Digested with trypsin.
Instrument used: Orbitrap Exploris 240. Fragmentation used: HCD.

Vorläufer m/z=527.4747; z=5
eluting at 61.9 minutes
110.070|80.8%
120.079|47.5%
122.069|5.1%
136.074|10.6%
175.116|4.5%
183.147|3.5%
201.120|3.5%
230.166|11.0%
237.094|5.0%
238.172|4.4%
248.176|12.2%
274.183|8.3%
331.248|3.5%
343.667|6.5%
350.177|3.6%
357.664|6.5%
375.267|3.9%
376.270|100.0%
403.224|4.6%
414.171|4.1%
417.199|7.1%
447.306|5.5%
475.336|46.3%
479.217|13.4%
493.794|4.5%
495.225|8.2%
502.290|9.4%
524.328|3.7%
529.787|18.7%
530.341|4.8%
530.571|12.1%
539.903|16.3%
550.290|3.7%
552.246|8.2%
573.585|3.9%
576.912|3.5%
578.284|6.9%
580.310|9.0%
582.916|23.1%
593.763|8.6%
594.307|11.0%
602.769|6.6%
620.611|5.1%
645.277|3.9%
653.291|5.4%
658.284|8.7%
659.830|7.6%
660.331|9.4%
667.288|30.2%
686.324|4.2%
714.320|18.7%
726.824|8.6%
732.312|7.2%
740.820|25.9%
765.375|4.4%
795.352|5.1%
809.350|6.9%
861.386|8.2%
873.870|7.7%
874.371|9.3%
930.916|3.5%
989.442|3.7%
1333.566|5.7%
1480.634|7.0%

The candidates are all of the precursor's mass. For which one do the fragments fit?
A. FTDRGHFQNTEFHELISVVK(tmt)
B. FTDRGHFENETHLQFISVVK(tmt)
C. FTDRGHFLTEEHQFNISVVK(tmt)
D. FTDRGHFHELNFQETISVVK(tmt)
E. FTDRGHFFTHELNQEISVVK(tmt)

A, sequence FTDRGHFQNTEFHELISVVK(tmt). b and y ions matched: 19 for A, 7 for B, 7 for C, 7 for D and 7 for E.

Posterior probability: 0.99
Fragment assignments:
110.070,imm(H)
120.079,imm(F)
201.120,internal IS
230.166,whole tag
238.172,y2^2+
357.664,b6^2+
376.270,y1
414.171,internal EFH
475.336,y2
495.225,b8^2+
539.903,b13^3+
552.246,b9^2+
582.916,b14^3+
593.763,b10-H2O^2+
602.769,b10^2+
620.611,b15^3+
658.284,b11-H2O^2+
667.288,b11^2+
686.324,a6
714.320,b6
732.312,b12-NH3^2+
740.820,b12^2+
809.350,b13^2+
861.386,b7
873.870,b14^2+
874.371,b14^2+ isotope
989.442,b8
1333.566,b11
1480.634,b12